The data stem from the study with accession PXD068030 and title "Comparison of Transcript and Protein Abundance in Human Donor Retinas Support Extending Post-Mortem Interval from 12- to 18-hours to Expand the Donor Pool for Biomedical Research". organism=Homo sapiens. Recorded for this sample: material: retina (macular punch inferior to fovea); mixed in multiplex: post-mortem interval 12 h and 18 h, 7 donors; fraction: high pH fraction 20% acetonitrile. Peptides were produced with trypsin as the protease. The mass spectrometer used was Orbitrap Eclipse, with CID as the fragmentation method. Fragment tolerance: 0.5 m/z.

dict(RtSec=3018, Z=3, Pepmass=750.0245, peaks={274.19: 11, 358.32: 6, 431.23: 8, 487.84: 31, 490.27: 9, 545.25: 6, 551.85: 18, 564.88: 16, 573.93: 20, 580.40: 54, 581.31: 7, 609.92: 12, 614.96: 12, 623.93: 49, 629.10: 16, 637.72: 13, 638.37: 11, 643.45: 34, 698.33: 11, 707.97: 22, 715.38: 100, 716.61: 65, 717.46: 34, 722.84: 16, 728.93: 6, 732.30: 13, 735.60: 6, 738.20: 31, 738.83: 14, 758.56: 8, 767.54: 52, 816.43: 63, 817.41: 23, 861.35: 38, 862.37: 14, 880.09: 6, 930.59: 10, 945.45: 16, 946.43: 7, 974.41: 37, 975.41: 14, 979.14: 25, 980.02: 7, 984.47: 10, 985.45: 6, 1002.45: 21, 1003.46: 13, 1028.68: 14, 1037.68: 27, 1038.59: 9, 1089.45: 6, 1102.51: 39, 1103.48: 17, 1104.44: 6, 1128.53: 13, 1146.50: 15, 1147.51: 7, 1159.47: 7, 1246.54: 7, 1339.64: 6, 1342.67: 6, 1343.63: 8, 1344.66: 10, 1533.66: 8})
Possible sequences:
  [+304.2071]-MM[+15.9949]DYLQGSGETPQTDVR (confidence 0.50)
  [+304.2071]-M[+15.9949]MDYLQGSGETPQTDVR (confidence 0.45)
Too few site-determining ions to place the modification firmly.
Protein match: Neutral alpha-glucosidase AB (GANAB, Q14697)
Assignments (top candidate):
| m/z | ion |
|---|---|
| 274.19 | y2 |
| 358.32 | y6++ |
| 431.23 | b4++ |
| 487.84 | b5++ |
| 490.27 | y4 |
| 545.25 | y10++ |
| 551.85 | b6++ |
| 564.88 | y11-H2O++ |
| 573.93 | y11++ |
| 580.40 | b7++ |
| 614.96 | b8-H2O++ |
| 623.93 | b8++ |
| 637.72 | y12++ |
| 643.45 | b9-H2O++ |
| 698.33 | b3 |
| 707.97 | b10-H2O++ |
| 715.38 | y6 |
| 758.56 | b11-H2O++ |
| 767.54 | b11++ |
| 816.43 | y7 |
| 817.41 | y7 13C |
| 861.35 | b4 |
| 862.37 | b4 13C |
| 880.09 | b13++ |
| 930.59 | b14++ |
| 945.45 | y8 |
| 974.41 | b5 |
| 975.41 | b5 13C |
| 979.14 | b15-H2O++ |
| 984.47 | y9-H2O |
| 1002.45 | y9 |
| 1003.46 | y9 13C |
| 1028.68 | b16-H2O++ |
| 1037.68 | b16++ |
| 1089.45 | y10 |
| 1102.51 | b6 |
| 1103.48 | b6 13C |
| 1128.53 | y11-H2O |
| 1146.50 | y11 |
| 1147.51 | y11 13C |
| 1159.47 | b7 |
| 1246.54 | b8 |
| 1533.66 | b11 |